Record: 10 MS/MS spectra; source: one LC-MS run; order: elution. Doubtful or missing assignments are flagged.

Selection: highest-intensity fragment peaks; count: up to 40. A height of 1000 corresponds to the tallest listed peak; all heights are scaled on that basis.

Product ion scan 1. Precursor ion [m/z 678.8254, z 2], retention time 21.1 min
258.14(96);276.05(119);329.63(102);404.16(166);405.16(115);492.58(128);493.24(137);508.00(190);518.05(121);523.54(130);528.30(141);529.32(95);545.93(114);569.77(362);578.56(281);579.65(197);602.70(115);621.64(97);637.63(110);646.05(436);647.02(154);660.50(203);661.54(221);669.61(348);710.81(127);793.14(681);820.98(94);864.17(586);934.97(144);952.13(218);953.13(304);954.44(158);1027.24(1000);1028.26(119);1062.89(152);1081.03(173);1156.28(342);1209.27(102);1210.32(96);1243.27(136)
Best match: LSEYAM(ox)QLQ(deam)EK, very likely, 90%; or LSEYAM(ox)Q(deam)LQEK, long shot, 10%
These differ only in where the modification sits.
Share of listed intensity explained: 62%
Protein match: Small ribosomal subunit protein uS4 (rpsD, A0A2T5IR70)
Fragment ions (top candidate):
y2: 276.05
y4: 518.05
y5: 646.05
y6: 793.14
y7: 864.17
y8: 1027.24
y9: 1156.28
y9(2+): 578.56
y10: 1243.27
b4: 493.24
b8: 952.13
b9: 1081.03
y9-H2O(2+): 569.77
b5-H2O: 545.93
p-H2O(2+): 669.61
y5+i: 647.02
y8+i: 1028.26

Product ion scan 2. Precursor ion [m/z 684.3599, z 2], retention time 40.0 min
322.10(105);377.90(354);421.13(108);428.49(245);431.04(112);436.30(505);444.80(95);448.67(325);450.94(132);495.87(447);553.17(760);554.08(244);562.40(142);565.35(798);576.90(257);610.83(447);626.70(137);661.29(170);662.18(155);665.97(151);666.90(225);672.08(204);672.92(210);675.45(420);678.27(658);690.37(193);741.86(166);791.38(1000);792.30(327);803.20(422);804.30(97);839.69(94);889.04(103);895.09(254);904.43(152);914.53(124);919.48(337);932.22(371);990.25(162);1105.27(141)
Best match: FDDAKLLENFR, near certain, 99%
Share of listed intensity explained: 74%
Protein match: Large ribosomal subunit protein uL1 (rplA, A0A2T5IJB3)
Specificity: one end was not made by the enzyme
Fragment ions:
y2: 322.10
y3: 436.30
y4: 565.35
y5: 678.27
y6: 791.38
y7: 919.48
y8: 990.25
y8(2+): 495.87
y9: 1105.27
y9(2+): 553.17
y10(2+): 610.83
b3: 377.90
b5: 576.90
b6: 690.37
b7: 803.20
b8: 932.22
y5-NH3: 661.29
b4-H2O: 431.04
b6-H2O: 672.08
a4: 421.13
p-H2O(2+): 675.45
y6+i: 792.30
b7+i: 804.30

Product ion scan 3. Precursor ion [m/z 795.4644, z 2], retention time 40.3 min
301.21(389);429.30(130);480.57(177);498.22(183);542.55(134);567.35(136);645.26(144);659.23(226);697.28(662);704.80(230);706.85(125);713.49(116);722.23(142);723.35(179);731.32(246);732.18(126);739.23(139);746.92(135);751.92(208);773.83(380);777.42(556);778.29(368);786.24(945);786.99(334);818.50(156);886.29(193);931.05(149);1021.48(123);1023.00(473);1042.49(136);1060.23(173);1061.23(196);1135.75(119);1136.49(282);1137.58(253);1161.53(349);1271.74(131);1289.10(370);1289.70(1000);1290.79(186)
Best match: PVGTVIHNIETKPGK, near certain, 99%
Share of listed intensity explained: 51%
Protein match: Large ribosomal subunit protein uL2 (rplB, A0A2T5IPC1)
Specificity: one end was not made by the enzyme
Fragment ions:
y3: 301.21
y4: 429.30
y6: 659.23
y8: 886.29
y10: 1136.49
y13(2+): 697.28
y14(2+): 746.92
b6: 567.35
b8: 818.50
b11: 1161.53
b12: 1289.70
b12(2+): 645.26
b10-H2O: 1042.49
b12-H2O: 1271.74
p-H2O(2+): 786.24
y10+i: 1137.58
b12+i: 1290.79

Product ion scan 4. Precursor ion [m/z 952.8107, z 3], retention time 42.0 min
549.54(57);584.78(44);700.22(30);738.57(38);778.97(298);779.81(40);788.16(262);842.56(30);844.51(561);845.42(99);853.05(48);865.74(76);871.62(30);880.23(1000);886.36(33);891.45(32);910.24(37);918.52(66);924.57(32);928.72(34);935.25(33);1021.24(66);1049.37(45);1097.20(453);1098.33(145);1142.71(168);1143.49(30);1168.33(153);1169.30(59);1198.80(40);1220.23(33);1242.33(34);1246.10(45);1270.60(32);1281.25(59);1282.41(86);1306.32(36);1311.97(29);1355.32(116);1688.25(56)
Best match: N(-nh3)NGGGHANHSLFWTVLAPNAGGEPTGAVK, long shot, 30%; or NN(-nh3)GGGHANHSLFWTVLAPNAGGEPTGAVK, long shot, 30%; or NNGGGHAN(-nh3)HSLFWTVLAPNAGGEPTGAVK, long shot, 10%; or none of these, long shot, 30%
These differ only in where the modification sits.
Fragment ions (top candidate):
y10: 886.36
y12: 1097.20
y13: 1168.33
y13(2+): 584.78
y14: 1281.25
b14(2+): 738.57
b15(2+): 788.16
b17(2+): 880.23
b18(2+): 928.72
b20(2+): 1021.24
b23(2+): 1142.71
b26(2+): 1270.60
b28(2+): 1355.32
b15-H2O(2+): 778.97
b16(2+) or y25(3+): 844.51
y12+i: 1098.33
y13+i: 1169.30

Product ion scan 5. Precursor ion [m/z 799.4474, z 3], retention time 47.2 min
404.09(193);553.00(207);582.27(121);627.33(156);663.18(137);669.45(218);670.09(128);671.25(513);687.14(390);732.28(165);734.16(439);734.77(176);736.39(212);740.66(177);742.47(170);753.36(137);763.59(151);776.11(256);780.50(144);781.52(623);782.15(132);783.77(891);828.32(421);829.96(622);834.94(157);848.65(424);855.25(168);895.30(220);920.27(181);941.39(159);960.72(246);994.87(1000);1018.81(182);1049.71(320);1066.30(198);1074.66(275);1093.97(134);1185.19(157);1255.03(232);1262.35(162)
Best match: no reliable match

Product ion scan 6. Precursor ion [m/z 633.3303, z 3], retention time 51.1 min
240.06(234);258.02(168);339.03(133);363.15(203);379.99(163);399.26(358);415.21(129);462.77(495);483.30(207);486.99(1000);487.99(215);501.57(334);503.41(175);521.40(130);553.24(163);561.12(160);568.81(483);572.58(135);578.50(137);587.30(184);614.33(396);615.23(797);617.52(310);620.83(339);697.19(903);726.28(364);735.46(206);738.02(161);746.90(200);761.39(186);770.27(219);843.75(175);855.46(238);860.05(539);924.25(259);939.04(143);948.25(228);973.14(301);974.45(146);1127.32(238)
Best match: QVEVLQYIYEEVQEK with an M+1 precursor, very likely, 85%; or none of these, long shot, 15%
Share of listed intensity explained: 39%
Protein match: LexA repressor (lexA, A0A2T5IKB2)
Fragment ions:
y6: 761.39
y7: 924.25
y7(2+): 462.77
b6: 697.19
b7: 860.05
b8: 973.14
b8(2+): 486.99
b9(2+): 568.81
y2-H2O: 258.02
b3-H2O: 339.03

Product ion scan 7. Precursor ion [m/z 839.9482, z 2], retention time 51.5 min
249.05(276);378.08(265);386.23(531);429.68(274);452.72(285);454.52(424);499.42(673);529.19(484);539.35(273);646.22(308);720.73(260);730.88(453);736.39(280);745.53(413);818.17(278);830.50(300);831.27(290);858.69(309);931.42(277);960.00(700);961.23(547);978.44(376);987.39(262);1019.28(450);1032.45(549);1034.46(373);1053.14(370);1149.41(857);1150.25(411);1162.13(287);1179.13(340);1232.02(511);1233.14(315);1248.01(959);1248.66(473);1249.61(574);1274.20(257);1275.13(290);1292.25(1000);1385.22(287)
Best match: AGLGMVDGFLAM(ox)LPAAK with an M+1 precursor, near certain, 99%
Share of listed intensity explained: 28%
Protein match: Uracil phosphoribosyltransferase (upp, A0A2T5IN55)
Fragment ions:
y4: 386.23
y5: 499.42
y6: 646.22
y10: 1034.46
y11: 1149.41
y12: 1248.66
b6: 529.19
b11: 1032.45
y11+i: 1150.25

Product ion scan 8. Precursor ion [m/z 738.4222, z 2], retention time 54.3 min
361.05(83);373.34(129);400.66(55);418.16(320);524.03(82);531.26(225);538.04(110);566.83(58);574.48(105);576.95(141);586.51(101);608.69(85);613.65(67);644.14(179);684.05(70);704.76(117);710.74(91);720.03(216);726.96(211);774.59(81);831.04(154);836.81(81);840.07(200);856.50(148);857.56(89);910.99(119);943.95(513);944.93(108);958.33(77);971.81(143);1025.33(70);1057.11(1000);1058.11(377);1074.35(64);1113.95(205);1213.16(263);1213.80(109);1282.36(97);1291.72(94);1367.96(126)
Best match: GFLDADLVLLGVSR with an M+1 precursor, near certain, 99%
Share of listed intensity explained: 19%
Protein match: Putative pyruvate, phosphate dikinase regulatory protein (C8U37_10937, A0A2T5IKC6)
Fragment ions:
y3: 361.05
y4: 418.16
y5: 531.26
y6: 644.14
y8: 856.50
b12: 1213.80
y10-NH3: 1025.33
y8+i: 857.56

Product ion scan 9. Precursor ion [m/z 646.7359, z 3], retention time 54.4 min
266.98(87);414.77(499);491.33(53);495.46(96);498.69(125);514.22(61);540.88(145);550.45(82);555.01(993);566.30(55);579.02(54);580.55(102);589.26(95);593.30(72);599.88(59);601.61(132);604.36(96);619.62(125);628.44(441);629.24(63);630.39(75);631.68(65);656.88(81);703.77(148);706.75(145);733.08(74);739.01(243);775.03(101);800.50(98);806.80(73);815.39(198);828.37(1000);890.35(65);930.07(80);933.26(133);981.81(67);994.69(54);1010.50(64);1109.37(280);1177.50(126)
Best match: no reliable match

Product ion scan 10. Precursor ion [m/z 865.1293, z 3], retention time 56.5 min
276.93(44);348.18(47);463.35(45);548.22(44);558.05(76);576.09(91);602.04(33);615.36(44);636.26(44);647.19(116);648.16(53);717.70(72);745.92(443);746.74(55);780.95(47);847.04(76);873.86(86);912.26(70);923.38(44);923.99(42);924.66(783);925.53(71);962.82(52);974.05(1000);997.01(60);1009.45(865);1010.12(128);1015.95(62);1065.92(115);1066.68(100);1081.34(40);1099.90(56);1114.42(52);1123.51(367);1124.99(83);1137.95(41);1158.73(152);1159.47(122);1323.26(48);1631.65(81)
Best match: M(diox)LADLAVTDAAAFTAVAEQAKAALAK, toss-up, 40%; or none of these, toss-up, 60%
Fragment ions:
y13(2+): 636.26
y16(2+): 780.95
y17: 1631.65
y18(2+): 873.86
y19(2+): 924.66
y20(2+): 974.05
y21(2+): 1009.45
y22(2+): 1065.92
y23(2+): 1123.51
y24(2+): 1158.73
b2: 276.93
b3: 348.18
b5: 576.09
b6: 647.19
b20(2+): 997.01
y9-NH3: 912.26
y11-H2O: 1081.34
y23-H2O(2+): 1114.42
b5-H2O: 558.05
b6+i: 648.16

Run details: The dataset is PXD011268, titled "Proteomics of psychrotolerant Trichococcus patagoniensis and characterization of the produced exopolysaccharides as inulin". Source species: Trichococcus patagoniensis. Sample details: strain: DSM 18806T; material: cells; treatment: growth at 0 °C; extract: French press lysate, in-gel tryptic digest; fraction: gel slice d. Digestion was done with trypsin. Peptides were fragmented with CID and the spectra were recorded on LTQ Orbitrap. The fragment scans are low resolution (about ±0.5 m/z).